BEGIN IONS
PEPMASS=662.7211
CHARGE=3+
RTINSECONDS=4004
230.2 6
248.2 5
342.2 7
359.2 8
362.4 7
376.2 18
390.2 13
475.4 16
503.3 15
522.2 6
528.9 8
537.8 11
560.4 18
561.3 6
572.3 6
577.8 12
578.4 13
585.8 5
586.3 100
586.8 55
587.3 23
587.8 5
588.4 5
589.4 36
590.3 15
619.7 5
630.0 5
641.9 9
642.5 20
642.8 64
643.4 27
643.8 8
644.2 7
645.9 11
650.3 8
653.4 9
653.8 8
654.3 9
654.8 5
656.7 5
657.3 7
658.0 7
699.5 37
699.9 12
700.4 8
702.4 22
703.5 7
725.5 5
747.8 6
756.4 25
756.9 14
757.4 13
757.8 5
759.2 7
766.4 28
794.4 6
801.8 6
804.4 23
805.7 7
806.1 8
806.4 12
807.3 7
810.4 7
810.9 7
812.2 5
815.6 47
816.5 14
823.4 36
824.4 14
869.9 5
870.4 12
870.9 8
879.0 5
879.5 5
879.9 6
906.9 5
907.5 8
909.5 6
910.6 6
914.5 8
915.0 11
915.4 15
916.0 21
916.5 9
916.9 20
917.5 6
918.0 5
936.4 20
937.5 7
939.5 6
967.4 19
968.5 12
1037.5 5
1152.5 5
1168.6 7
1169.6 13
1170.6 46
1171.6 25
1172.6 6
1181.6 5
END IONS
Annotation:
359.2 y1-NH3+
376.2 y1+
475.4 y2+
528.9 b6++
572.3 y3-NH3+
586.3 b7++
589.4 y3+
590.3 y3+ isotope
642.8 b8++
699.5 b9++
702.4 y4+
703.5 y4+ isotope
756.4 b10++
806.4 b11++
810.4 y11++
815.6 y5+
816.5 y5+ isotope
910.6 b5-H2O+
Interpretation: (+229.16)-HLREYQDLLNVK(+229.16) (0.99)
Modified residues: a TMT 6/10/11-plex tag on the N-terminus and a TMT 6/10/11-plex tag on K12 | Precursor error: -2.5 ppm | Share of listed intensity explained: 33% | Cleavages seen: 7 of 11 | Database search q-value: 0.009

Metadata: The study covers Homo sapiens and Bos taurus. Recorded for this sample: material: eye lens; extract: tryptic peptides, high-pH reversed-phase fraction; fraction: 4. Digestion of the proteins employed trypsin. For these measurements the instrument was Orbitrap Fusion Lumos and fragmentation was done by CID. Fragment masses are of low resolution, good to about 0.5 m/z.